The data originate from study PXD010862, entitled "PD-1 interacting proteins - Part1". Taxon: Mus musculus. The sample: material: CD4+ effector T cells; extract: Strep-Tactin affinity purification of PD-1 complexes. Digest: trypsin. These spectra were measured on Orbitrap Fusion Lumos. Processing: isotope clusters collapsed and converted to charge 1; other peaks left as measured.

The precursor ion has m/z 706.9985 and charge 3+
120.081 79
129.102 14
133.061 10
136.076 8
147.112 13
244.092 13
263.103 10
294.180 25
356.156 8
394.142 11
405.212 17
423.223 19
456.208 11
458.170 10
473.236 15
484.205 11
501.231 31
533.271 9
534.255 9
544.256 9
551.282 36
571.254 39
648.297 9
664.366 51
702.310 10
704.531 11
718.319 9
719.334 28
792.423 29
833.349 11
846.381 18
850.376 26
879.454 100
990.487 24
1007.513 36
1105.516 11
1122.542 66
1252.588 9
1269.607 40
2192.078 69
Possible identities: {"ATS(fo)NVFAMFDQSQIQEFK": "low", "AT(fo)SNVFAMFDQSQIQEFK": "very low"}
Localization is not certain.
Neutral mass: 2117.974 Da
Explained peaks (best match):
m/z 120.081: F immonium
m/z 129.102: y1-H2O+
m/z 147.112: y1+
m/z 244.092: internal DQ
m/z 263.103: internal FD
m/z 294.180: y2+
m/z 394.142: internal MFD
m/z 405.212: y3-H2O+
m/z 423.223: y3+
m/z 473.236: a5+
m/z 484.205: b5-NH3+
m/z 501.231: b5+
m/z 533.271: y4-H2O+
m/z 534.255: y4-NH3+
m/z 551.282: y4+
m/z 648.297: b6+
m/z 664.366: y5+
m/z 702.310: b7-NH3+
m/z 719.334: b7+
m/z 792.423: y6+
m/z 833.349: b8-NH3+
m/z 850.376: b8+
m/z 879.454: y7+
m/z 990.487: y8-NH3+
m/z 1007.513: y8+
m/z 1105.516: y9-NH3+
m/z 1122.542: y9+
m/z 1252.588: y10-NH3+
m/z 1269.607: y10+